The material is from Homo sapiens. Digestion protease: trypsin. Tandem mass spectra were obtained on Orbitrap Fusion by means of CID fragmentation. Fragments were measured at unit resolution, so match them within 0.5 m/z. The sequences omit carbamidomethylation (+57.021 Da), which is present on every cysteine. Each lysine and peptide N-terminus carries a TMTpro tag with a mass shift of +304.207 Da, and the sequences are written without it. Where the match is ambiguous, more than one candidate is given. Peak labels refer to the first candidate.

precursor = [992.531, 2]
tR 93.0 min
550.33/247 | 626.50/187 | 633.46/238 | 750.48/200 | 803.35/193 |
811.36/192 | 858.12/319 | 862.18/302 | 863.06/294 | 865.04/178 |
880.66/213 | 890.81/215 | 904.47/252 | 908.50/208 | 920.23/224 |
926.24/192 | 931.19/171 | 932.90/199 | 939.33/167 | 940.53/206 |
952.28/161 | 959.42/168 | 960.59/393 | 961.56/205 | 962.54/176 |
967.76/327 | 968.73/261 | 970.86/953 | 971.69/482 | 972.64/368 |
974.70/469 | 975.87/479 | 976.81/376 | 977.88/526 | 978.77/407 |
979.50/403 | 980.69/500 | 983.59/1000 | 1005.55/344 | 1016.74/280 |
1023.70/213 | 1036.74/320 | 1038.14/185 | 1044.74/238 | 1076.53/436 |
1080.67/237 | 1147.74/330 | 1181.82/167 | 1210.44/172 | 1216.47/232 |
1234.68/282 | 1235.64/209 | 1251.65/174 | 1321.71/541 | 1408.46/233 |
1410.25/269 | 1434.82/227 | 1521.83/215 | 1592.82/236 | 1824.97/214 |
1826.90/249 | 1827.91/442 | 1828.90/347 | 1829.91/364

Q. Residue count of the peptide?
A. The peptide has 17 residues.

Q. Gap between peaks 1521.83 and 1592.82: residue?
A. The match is alanine (A): gap 70.99, residue mass 71.04.

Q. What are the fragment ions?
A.
* 633.46 = y5
* 803.35 = y7
* 904.47 = y8
* 1005.55 = y9
* 1076.53 = y10
* 1147.74 = y11
* 1234.68 = y12
* 1321.71 = y13
* 1434.82 = y14
* 1521.83 = y15
* 1592.82 = y16
* 550.33 = b3
* 750.48 = b5
* 908.50 = b7
* 979.50 = b8
* 1080.67 = b9
* 983.59 = parent-H2O++
* 1235.64 = y12 M+1

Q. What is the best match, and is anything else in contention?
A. SASLSSAATTGLTTQQR
Confidence: confident, 99%

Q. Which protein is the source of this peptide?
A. Dual E2 ubiquitin-conjugating enzyme/E3 ubiquitin-protein ligase BIRC6 (BIRC6, Q9NR09), residues 3740 to 3756.

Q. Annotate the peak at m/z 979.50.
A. You are looking at b8 at m/z 979.50, which corresponds to the first 8 residues (SASLSSAA), charge 1+.